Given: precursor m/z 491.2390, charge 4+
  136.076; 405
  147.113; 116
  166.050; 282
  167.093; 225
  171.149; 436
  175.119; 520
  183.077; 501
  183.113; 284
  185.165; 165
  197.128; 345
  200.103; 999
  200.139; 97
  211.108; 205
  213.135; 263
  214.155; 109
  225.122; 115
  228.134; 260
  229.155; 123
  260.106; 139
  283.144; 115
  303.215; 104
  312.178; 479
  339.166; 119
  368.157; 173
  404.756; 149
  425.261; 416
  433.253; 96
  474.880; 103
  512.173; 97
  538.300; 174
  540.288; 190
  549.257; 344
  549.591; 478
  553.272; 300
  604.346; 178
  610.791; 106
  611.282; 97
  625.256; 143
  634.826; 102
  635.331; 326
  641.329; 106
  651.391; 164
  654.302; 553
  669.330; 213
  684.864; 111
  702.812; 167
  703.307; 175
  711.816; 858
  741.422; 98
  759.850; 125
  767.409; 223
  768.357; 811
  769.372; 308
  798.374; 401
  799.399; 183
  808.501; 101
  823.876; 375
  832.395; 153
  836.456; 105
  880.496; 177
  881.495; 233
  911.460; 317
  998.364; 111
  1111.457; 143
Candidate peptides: {"AQVQLDSDH(cam)LEEDIHR": 0.90}
Mods: carbamidomethylation on H9
Monoisotopic mass: 1960.9239 Da
Matched intensity: 46%
Backbone bonds with an ion: 14 of 15
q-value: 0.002
Precursor neutral mass: 1960.927 Da
Peaks accounted for:
- b2, 200.103
- y12^2+, 768.357
- y10^2+, 654.302
- y1, 175.119
- b2-NH3, 183.077
- y2, 312.178
- y3, 425.261
- y6, 798.374
- y13-NH3^2+, 823.876
- y7, 911.460
- y8^2+, 553.272
- y3^2+, 213.135
- int(QV), 228.134
- y5, 669.330
- y4, 540.288
- b12-NH3^2+, 703.307
- y13^2+, 832.395
- y12-NH3^2+, 759.850
- y9^2+, 610.791
- y11^3+, 474.880
- int(QV-CO), 200.139
- int(DSDH(cam)), 512.173

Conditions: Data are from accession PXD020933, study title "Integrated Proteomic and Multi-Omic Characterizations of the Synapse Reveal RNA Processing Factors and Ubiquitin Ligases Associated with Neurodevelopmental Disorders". The study's record names Homo sapiens and Mus musculus. For digestion, trypsin was used. Spectra were recorded on Q Exactive using HCD fragmentation.